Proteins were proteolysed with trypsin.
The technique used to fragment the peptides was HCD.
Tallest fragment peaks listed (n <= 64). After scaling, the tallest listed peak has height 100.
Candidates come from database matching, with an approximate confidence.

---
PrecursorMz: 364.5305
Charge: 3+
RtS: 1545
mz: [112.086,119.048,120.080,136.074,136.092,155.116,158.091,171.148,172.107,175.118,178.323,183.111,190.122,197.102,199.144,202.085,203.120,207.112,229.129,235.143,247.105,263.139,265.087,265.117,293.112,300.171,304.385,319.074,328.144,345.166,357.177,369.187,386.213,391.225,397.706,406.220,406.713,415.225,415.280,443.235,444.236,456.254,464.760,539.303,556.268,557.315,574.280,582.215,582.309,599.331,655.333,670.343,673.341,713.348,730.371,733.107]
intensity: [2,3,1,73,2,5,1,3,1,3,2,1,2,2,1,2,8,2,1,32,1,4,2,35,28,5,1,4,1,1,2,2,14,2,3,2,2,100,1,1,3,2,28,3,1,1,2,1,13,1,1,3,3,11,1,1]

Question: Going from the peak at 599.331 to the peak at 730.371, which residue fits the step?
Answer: A residue mass of 131.040, that of methionine (M), matches the observed gap of 131.040.

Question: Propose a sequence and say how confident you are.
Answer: YVVMGRPGGR - 0.99

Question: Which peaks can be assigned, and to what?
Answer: 175.118: y1+ +R; 386.213: y4+ +PGG; 599.331: y6+ +GR; 300.171: y6++; 730.371: y7+ +M; 415.225: y8++ +V; 464.760: y9++ +V; 263.139: b2+ +YV; 158.091: y1-NH3+; 369.187: y4-NH3+; 582.309: y6-NH3+; 713.348: y7-NH3+; 357.177: y7-NH3++; 406.713: y8-NH3++; 235.143: a2+; 171.148: internal VV-CO; 199.144: internal VV; 345.166: internal MGR; 444.236: internal VMGR; 112.086: immonium R-NH3; 136.074: immonium Y

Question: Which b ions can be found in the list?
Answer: b2.

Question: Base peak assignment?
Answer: The peak at m/z 415.225 is y8++: the last 8 residues (VMGRPGGR), charge 2+.

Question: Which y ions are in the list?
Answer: y1, y4, y6, y7, y8 and y9.

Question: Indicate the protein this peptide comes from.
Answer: 60S ribosomal protein l11 (Rt10032_c01g0528, A0A511K839, Rhodotorula toruloides), residues 131 to 140 (other genes whose proteins hold it: 3).